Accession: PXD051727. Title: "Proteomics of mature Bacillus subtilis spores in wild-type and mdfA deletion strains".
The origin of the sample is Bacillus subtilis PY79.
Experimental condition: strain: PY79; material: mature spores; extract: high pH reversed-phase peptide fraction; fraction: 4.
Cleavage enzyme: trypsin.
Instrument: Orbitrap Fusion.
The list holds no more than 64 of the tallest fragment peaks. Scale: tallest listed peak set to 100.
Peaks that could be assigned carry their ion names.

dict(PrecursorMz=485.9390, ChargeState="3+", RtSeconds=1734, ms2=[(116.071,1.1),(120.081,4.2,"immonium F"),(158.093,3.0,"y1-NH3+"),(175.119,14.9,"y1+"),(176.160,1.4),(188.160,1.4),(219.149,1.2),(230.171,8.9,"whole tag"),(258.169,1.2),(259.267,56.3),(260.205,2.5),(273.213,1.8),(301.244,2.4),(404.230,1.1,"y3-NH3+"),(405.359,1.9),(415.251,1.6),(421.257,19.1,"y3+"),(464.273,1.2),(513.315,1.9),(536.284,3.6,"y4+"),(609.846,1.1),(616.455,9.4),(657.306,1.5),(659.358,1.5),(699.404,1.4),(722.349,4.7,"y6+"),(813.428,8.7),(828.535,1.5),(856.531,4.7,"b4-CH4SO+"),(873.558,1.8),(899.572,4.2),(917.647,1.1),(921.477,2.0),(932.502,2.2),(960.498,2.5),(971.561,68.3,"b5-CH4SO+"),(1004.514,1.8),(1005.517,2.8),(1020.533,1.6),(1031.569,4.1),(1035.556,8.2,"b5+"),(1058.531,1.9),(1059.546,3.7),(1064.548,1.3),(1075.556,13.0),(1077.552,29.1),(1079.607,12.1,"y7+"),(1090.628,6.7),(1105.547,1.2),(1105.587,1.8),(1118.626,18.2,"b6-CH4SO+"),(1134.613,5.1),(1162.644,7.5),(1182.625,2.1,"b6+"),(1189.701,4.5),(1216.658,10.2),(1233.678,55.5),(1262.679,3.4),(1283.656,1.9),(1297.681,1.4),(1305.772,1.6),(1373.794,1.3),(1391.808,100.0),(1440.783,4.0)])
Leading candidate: [TMT6plex]-M[Oxidation]K[TMT6plex]GEDFVR, probability 0.90
PTMs: a TMT 6/10/11-plex tag on the N-terminus, oxidation on M1 and a TMT 6/10/11-plex tag on K2; Theoretical neutral mass: 1454.7957 Da; Error: -0.4 ppm; Protein's organism: Bacillus subtilis; Precursor neutral mass: 1454.795 Da; Order not fixed by the main ion series: G3-E4